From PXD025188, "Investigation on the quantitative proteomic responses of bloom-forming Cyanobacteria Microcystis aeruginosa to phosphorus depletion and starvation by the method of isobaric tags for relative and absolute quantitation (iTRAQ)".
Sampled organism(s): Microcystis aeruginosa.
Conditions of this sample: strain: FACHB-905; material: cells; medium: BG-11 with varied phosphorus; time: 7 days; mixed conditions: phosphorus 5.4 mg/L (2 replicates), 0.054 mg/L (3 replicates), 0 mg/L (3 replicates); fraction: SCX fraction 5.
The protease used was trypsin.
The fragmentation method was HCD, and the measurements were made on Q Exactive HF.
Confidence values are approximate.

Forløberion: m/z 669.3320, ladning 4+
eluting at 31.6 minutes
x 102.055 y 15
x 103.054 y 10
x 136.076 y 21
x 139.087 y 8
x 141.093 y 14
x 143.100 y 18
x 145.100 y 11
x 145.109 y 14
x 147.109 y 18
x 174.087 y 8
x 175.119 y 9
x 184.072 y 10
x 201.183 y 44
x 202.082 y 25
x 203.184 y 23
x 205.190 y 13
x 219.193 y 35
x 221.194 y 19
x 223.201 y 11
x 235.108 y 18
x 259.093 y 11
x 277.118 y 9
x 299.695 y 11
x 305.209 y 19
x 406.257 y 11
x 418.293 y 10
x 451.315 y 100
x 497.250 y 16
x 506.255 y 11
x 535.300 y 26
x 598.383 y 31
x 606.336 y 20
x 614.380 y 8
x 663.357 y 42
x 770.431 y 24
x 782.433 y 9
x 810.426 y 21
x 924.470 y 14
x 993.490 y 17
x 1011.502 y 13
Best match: [iTRAQ8plex]-TEAGFNSINSSTDFEGDFK[iTRAQ8plex] (0.99)
PTMs: an iTRAQ 8-plex tag on the N-terminus and an iTRAQ 8-plex tag on K19; Monoisotopic mass: 2673.3020 Da; Matched intensity: 55%; Neutral mass: 2673.299 Da; Order not fixed by the main ion series: I8-E15, G16-D17
Matched peaks:
mz,ion
451.315,y1
663.357,b4
598.383,y2
535.300,b2
202.082,int. NS
770.431,y4
810.426,b5
606.336,b3
305.209,cleaved tag
993.490,b7-H2O
102.055,Imm-E
924.470,b6
1011.502,b7
299.695,y2(2+)
406.257,b1
184.072,int. NS-H2O
782.433,a5
277.118,int. FE
174.087,int. NS-CO